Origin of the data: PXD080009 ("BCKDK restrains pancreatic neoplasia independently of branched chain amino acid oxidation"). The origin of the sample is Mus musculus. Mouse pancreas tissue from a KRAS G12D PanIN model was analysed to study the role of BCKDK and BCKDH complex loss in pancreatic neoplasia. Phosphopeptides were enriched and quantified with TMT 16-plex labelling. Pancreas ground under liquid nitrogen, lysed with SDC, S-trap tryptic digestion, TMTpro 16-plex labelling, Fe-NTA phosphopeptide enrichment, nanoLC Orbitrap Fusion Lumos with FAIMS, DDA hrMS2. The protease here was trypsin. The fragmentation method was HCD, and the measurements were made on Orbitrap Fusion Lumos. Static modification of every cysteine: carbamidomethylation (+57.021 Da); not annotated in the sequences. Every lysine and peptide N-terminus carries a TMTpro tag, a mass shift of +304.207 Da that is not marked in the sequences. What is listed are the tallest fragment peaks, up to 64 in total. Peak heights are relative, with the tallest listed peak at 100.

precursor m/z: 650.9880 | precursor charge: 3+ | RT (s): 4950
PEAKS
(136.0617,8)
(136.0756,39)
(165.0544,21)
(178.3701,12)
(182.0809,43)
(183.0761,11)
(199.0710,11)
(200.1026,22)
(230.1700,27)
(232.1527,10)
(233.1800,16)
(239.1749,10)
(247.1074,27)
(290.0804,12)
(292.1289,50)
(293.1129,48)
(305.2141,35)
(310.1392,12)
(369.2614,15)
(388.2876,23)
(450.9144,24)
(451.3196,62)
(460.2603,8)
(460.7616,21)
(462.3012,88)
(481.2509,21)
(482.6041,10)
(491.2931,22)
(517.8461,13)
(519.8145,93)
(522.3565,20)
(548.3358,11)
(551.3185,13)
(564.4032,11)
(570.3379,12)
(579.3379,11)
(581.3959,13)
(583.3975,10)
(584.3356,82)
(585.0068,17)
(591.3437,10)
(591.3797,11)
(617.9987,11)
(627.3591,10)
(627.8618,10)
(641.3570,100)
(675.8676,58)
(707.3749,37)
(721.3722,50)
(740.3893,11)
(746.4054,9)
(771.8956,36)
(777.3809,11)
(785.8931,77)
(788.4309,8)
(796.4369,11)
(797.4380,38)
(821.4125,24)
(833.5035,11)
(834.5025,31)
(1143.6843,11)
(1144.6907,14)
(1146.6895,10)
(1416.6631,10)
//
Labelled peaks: 182.08 is y1 | 310.14 is y2 | 491.29 is b1 | 462.30 is b2²⁺ | 519.81 is b3²⁺ | 584.34 is b4²⁺ | 641.36 is b5²⁺ | 721.37 is b6²⁺ | 785.89 is b7²⁺ | 821.41 is b8²⁺ | 292.13 is y2-H2O | 293.11 is y2-NH3 | 777.38 is b7-NH3²⁺ | 200.10 is internal AQ | 290.08 is internal CE | 548.34 is internal KD | 136.08 is imm Y | 305.21 is whole tag
Peptide call: WKDENCEAQY (confidence 99%)
Mass error: -0.9 ppm; Matched intensity: 50%; Backbone bonds with an ion: 9 of 9; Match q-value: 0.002; Species: Mus musculus; Precursor neutral mass: 1949.942 Da; Peptide ends: one end was not made by the enzyme